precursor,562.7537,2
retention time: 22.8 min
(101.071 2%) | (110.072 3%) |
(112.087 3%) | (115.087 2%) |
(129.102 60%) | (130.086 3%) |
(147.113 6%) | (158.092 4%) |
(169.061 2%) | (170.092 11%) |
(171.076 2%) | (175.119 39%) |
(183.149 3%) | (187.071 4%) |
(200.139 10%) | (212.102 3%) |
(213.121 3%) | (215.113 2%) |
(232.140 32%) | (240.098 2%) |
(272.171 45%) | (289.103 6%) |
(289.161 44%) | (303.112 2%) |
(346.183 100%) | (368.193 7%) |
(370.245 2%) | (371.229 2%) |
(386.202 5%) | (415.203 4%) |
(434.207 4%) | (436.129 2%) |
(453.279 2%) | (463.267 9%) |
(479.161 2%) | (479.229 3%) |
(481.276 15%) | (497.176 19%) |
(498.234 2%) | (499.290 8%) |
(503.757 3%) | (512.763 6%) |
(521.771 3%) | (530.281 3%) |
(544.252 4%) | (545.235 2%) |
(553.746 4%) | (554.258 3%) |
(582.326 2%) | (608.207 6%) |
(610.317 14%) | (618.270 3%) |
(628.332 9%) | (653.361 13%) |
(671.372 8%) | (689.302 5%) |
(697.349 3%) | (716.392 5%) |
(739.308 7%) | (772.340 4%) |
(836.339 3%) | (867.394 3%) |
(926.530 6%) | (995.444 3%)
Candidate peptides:
1. EGAKLEC(triox)GGGR - 90%
Modifications: trioxidation on C7; Theoretical neutral mass: 1123.4928 Da; Precursor mass error: +0.1 ppm; Matched intensity: 59%; Bond coverage: 10 of 10; Order not shown by the fragments: none
Peak labels: immonium R-NH3 = 112.087, y1-NH3 = 158.092, b2-H2O = 169.061, y1 = 175.119, b2 = 187.071, internal AK = 200.139, y2-NH3 = 215.113, y2 = 232.140, b3-H2O = 240.098, y3 = 289.161, y4 = 346.183, b4-H2O = 368.193, internal GAKL = 370.245, internal KLE = 371.229, b4 = 386.202, y8²⁺ = 434.207, b5-H2O = 481.276, y5 = 497.176, y10²⁺ = 498.234, b5 = 499.290, parent-H2O²⁺ = 553.746, y6-H2O = 608.207, b6-H2O = 610.317, b6 = 628.332, y7 = 739.308, b8 = 836.339, y8 = 867.394, y10 = 995.444

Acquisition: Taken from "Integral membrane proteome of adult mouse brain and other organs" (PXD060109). Source species: Mus musculus. Sample conditions: genotype: wild type; material: lung; extract: integral membrane fraction (carbonate-extracted); time: adult. Digest: trypsin.